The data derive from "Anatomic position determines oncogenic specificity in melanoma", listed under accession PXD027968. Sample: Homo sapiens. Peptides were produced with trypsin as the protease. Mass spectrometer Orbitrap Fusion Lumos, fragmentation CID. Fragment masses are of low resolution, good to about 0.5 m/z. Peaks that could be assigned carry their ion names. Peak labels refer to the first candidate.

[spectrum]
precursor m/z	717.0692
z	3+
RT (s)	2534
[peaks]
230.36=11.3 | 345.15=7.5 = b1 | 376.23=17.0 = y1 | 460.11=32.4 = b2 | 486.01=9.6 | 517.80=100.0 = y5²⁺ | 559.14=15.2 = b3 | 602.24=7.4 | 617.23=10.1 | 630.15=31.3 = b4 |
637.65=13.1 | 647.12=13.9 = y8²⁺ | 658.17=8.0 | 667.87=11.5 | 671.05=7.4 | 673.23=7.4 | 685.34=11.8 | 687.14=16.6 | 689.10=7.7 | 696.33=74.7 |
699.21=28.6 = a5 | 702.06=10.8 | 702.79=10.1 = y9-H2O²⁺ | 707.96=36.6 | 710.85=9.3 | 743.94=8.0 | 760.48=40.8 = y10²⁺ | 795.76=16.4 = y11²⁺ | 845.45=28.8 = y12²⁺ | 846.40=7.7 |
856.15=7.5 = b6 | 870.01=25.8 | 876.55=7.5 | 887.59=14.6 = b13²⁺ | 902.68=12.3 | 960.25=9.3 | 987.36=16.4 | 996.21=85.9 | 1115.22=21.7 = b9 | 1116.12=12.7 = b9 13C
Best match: (+229.16)-DDVAPESGDTTVK(+229.16)K(+229.16) (0.99)
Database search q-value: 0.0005
Species: Homo sapiens
Observed mass: 2148.186 Da